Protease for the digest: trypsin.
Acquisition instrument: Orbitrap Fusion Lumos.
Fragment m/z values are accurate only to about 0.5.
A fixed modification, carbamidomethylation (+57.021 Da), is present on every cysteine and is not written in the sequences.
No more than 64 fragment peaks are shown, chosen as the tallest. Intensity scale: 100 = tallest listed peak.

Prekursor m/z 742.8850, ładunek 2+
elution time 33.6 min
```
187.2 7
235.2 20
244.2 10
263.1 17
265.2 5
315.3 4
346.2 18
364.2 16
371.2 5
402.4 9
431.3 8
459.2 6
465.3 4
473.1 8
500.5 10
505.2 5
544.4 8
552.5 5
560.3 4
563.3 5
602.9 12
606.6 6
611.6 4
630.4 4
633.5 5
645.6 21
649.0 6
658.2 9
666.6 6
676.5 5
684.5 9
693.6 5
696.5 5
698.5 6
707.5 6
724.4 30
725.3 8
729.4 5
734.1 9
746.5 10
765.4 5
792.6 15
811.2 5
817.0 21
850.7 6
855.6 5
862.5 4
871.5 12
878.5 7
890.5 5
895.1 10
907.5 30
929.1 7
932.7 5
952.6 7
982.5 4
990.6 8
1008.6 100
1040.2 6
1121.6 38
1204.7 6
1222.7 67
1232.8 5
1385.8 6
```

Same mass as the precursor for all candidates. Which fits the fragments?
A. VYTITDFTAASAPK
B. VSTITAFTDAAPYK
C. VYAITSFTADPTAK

Best fit: A

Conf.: 99%
Marked peaks: 235.2: a2 | 244.2: y2 | 263.1: b2 | 315.3: y3 | 346.2: b3-H2O | 364.2: b3 | 402.4: y4 | 459.2: b4-H2O | 544.4: y6 | 560.3: b5-H2O | 602.9: y12-H2O²⁺ | 645.6: y7 | 684.5: y13-H2O²⁺ | 734.1: prec-H2O²⁺ | 792.6: y8 | 890.5: y9-NH3 | 907.5: y9 | 990.6: y10-H2O | 1008.6: y10 | 1121.6: y11 | 1204.7: y12-H2O | 1222.7: y12 | 1385.8: y13